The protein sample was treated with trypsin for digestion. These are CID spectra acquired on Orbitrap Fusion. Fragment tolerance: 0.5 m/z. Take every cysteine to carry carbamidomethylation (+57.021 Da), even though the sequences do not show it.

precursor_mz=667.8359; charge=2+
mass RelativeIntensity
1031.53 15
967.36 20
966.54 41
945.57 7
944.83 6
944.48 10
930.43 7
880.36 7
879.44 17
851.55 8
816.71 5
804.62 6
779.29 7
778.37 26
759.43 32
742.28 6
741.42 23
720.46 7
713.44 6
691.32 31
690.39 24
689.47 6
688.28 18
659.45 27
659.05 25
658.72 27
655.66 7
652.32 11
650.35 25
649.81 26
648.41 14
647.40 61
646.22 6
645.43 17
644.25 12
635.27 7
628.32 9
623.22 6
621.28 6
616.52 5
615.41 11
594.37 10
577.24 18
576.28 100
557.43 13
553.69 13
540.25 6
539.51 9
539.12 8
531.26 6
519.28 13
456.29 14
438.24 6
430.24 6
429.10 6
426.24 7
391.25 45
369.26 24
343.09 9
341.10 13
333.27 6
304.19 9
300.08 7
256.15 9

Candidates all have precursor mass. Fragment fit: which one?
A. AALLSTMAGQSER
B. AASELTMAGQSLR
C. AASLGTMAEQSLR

Candidate A.

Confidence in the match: confident
Ions assigned: {"576.28": "y5", "647.40": "y6", "391.25": "y3", "966.54": "y9", "759.43": "b8", "658.72": "parent-H2O^2", "778.37": "y7", "369.26": "b4", "741.42": "b8-H2O", "967.36": "y9 13C", "688.28": "b7", "577.24": "y5 13C", "879.44": "y8", "1031.53": "b11", "456.29": "b5", "648.41": "y6 13C", "557.43": "b6", "519.28": "y4", "944.48": "b10", "256.15": "b3", "304.19": "y2", "880.36": "y8 13C", "779.29": "y7 13C", "742.28": "b8-H2O 13C", "689.47": "b7 13C", "438.24": "b5-H2O"}